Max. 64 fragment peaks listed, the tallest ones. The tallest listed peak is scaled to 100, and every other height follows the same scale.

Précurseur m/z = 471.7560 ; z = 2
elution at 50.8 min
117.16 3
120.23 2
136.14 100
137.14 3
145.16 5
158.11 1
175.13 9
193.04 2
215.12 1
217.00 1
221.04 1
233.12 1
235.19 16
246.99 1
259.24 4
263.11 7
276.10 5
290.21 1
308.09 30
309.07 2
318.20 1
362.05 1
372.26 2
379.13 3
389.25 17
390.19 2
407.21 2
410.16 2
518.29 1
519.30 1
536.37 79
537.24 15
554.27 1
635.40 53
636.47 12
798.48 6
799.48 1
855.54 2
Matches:
1) SGYVFLTR	secure
Mods: none | Chemical formula: C44H67N11O12 | Monoisotopic mass: 941.4971 Da | Mass error: +0.4 ppm | Intensity explained: 87% | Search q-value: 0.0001 | Measured neutral mass: 941.497 Da | Residues whose order the peaks leave open: S1-G2
Fragment annotation:
117.16 3 a2
120.23 2 unassigned
136.14 100 immonium Y
137.14 3 unassigned
145.16 5 b2
158.11 1 unassigned
175.13 9 y1
193.04 2 unassigned
215.12 1 unassigned
217.00 1 unassigned
221.04 1 unassigned
233.12 1 unassigned
235.19 16 unassigned
246.99 1 unassigned
259.24 4 y2-17
263.11 7 unassigned
276.10 5 y2
290.21 1 unassigned
308.09 30 b3
309.07 2 unassigned
318.20 1 unassigned
362.05 1 unassigned
372.26 2 y3-17
379.13 3 a4
389.25 17 y3
390.19 2 unassigned
407.21 2 b4
410.16 2 unassigned
518.29 1 unassigned
519.30 1 unassigned
536.37 79 y4
537.24 15 y4 13C
554.27 1 b5
635.40 53 y5
636.47 12 y5 13C
798.48 6 y6
799.48 1 y6 13C
855.54 2 unassigned

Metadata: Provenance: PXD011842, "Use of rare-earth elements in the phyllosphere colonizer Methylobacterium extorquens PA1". The sample originates from Methylorubrum extorquens PA1. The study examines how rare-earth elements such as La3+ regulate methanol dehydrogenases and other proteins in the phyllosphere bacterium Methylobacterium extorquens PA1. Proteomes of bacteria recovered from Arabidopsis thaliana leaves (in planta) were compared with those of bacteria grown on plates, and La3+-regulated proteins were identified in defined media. The proteins were cleaved with trypsin. The spectra come from Orbitrap Fusion, and fragmentation was by HCD. Fragments were measured at unit resolution, so match them within 0.5 m/z.